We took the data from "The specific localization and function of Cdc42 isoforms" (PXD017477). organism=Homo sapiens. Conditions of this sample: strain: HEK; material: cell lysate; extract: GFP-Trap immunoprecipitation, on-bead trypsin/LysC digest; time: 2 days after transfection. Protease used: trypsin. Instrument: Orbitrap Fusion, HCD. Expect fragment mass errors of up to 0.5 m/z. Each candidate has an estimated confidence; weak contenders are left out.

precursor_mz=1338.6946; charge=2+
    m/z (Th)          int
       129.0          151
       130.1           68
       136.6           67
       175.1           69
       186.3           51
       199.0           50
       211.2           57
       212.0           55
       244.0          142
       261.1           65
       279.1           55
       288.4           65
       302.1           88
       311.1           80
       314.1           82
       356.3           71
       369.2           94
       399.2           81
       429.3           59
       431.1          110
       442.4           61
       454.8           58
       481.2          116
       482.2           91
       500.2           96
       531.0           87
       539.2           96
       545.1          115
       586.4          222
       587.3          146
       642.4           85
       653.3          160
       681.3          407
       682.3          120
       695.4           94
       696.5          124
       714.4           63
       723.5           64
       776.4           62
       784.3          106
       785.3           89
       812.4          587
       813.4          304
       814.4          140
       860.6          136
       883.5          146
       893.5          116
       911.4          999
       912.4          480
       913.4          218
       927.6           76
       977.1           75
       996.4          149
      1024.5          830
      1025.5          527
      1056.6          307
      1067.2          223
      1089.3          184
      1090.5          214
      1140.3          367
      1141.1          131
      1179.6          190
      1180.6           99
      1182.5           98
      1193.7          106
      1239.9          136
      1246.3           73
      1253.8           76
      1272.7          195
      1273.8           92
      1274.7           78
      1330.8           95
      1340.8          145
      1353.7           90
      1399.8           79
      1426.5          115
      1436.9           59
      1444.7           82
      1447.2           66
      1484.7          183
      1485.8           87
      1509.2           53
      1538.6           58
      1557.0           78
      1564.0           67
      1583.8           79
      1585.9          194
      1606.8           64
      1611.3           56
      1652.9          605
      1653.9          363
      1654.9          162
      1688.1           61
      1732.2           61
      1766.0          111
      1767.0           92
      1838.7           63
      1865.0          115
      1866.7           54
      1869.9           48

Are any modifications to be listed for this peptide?
None to report.

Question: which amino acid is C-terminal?
Arginine, written R.

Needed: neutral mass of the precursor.
It comes to 2675.375 Da, via (m/z − 1.00728) × 2.

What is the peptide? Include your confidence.
GLMELHMVLPAPDTDEKNGLNLLR
Probability: 0.99

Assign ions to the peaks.
911.4 (b8), 1024.5 (b9), 1652.9 (y15), 812.4 (b7), 1025.5 (b9 iso1), 912.4 (b8 iso1), 681.3 (b6), 1653.9 (y15 iso1), 1056.6 (y9), 813.4 (b7 iso1), 1067.2 (y19^2+), 1272.7 (y11), 1484.7 (y13), 653.3 (a6), 996.4 (a9 or b18^2+), 883.5 (y16^2+ or a8), 682.3 (b6 iso1), 893.5 (b8-H2O), 1865.0 (y17), 1766.0 (y16), 431.1 (b4), 784.3 (a7), 1273.8 (y11 iso1), 1767.0 (y16 iso1), 302.1 (b3), 1485.8 (y13 iso1), 927.6 (y8), 1253.8 (y22^2+), 175.1 (y1)

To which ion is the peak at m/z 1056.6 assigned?
The peak at m/z 1056.6 is y9: the last 9 residues (EKNGLNLLR), charge 1+.

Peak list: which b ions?
b3, b4, b6, b7, b8 and b9.

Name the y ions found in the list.
y1, y8, y9, y11, y13, y15, y16, y17, y19 and y22.